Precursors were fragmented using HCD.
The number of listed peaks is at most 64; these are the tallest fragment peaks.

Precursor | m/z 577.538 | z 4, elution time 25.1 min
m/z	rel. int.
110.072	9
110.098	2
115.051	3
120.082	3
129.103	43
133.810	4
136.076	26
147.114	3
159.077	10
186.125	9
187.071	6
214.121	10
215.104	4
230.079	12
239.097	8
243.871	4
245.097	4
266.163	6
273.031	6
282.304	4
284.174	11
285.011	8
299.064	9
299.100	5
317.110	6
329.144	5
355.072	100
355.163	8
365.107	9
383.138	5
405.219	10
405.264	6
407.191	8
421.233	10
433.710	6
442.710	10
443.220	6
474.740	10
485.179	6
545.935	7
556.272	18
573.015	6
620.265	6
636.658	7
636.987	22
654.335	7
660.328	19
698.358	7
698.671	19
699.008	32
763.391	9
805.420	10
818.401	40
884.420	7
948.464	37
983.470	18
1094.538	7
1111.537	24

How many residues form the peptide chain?
Number of residues: 22.

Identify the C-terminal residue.
Lysine [K].

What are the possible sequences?
GGVDASGKPQEAVYGQNDIHHK [0.99]

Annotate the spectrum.
147.114,y1
284.174,y2
421.233,y3
763.391,y6
948.464,y8
474.740,y8++
1111.537,y9
556.272,y9++
818.401,y14++
545.935,y14+++
636.658,y17+++
660.328,y18+++
698.671,y19+++
115.051,b2
214.121,b3
329.144,b4
129.103,y1-H2O
266.163,y2-H2O
654.335,b8-H2O
186.125,a3
355.163,int(PQE)
110.072,immonium H
136.076,immonium Y
699.008,y19+++ isotope